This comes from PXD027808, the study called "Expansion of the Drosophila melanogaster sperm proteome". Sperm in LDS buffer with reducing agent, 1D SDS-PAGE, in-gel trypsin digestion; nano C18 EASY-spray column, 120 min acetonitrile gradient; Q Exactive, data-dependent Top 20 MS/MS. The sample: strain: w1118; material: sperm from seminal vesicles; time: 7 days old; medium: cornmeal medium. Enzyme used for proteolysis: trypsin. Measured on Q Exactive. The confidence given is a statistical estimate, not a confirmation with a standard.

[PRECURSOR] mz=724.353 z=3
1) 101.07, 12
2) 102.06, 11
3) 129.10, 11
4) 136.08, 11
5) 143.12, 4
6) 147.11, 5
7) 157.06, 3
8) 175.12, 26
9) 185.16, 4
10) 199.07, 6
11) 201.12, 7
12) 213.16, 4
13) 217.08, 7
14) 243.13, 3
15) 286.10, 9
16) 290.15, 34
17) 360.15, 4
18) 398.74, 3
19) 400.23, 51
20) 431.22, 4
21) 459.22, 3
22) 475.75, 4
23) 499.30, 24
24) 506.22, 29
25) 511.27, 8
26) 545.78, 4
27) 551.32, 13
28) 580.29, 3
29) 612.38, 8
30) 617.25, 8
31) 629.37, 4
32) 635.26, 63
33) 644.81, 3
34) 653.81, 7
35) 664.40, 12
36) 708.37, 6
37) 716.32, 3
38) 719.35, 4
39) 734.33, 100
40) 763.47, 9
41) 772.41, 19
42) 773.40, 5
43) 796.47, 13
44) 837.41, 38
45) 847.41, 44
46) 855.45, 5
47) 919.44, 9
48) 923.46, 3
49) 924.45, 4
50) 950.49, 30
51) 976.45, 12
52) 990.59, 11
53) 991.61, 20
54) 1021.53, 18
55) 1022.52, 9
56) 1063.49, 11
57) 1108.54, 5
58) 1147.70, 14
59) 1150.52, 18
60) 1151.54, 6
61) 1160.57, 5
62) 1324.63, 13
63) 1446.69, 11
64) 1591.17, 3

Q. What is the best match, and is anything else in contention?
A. GLAEHTVEIASSEIVETDDR 99%

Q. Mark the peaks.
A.
| m/z | ion |
|---|---|
| 734.33 | y6 |
| 635.26 | y5 |
| 847.41 | y7 |
| 837.41 | b8 |
| 290.15 | y2 |
| 950.49 | b9 |
| 506.22 | y4 |
| 175.12 | y1 |
| 1021.53 | b10 |
| 1150.52 | y10 |
| 1324.63 | b13 |
| 976.45 | y8 |
| 1063.49 | y9 |
| 102.06 | Imm-E |
| 511.27 | b10^2+ |
| 617.25 | y5-H2O |
| 217.08 | internal SE |
| 201.12 | internal TV |
| 653.81 | b13-H2O^2+ |
| 199.07 | internal SE-H2O |
| 708.37 | b7 |
| 185.16 | internal IV-CO |
| 143.12 | a2 |
| 475.75 | b9^2+ |
| 545.78 | b11-H2O^2+ |
| 213.16 | internal IV |
| 243.13 | internal EI |
| 716.32 | y6-H2O |

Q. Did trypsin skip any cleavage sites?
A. No site was missed.

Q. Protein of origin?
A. Aldose 1-epimerase (Galml3, Q9VKF7), residues 200 to 219 (shared; other genes: 1).